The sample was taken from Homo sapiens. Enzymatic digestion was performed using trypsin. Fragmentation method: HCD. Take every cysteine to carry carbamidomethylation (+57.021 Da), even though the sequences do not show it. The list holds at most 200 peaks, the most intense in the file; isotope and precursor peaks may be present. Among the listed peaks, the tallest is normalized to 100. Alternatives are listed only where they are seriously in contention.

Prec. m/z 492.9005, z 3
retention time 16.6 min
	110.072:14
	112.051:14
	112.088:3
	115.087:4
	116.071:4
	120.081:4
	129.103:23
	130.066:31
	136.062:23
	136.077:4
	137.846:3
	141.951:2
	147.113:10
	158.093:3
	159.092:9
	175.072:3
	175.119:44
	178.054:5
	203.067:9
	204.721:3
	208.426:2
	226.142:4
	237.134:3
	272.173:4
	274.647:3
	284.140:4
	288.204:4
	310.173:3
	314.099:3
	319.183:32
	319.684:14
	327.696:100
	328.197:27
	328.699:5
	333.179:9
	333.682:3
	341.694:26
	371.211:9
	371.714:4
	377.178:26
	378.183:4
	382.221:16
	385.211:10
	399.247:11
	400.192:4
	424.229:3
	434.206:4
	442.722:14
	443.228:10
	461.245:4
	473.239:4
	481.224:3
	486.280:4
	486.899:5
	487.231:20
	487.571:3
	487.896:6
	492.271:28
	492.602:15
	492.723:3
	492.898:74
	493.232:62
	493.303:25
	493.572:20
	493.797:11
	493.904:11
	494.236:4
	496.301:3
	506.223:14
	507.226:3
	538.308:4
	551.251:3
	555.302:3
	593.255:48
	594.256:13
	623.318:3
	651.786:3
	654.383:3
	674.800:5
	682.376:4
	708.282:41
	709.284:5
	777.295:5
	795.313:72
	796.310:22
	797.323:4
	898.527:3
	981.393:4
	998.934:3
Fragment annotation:
112.088	R-17 immonium
158.093	y1-17
159.092	W immonium
175.072	internal SD-28
175.119	y1
203.067	internal SD
284.140	internal PW
333.179	b5-17^2
333.682	b5-17^2+i
341.694	b5^2
377.178	y3
378.183	y3+i
382.221	b3-17
385.211	b6^2
399.247	b3
434.206	b7-17^2
442.722	b7^2
443.228	b7^2+i
486.899	prec-18^3
492.898	prec^3
493.232	prec^3+i
493.572	prec^3+2i
493.904	prec^3+3i
496.301	b4
506.223	y4
507.226	y4+i
593.255	y5
594.256	y5+i
651.786	b11^2
654.383	a5
674.800	y11^2
682.376	b5
708.282	y6
709.284	y6+i
777.295	y7-18
795.313	y7
796.310	y7+i
981.393	y8
Suggested sequence: KRNPWSDSESDR
Match confidence: confident, 99%
PTMs: none
Molecular formula: C60H93N21O23
Calculated monoisotopic mass: 1475.6753 Da
Mass error: +2.9 ppm
Intensity explained: 55%
From protein: DNA topoisomerase 2-alpha (TOP2A, P11388)
Protein's organism: Homo sapiens
Order taken from the database: R2-N3, S10-D11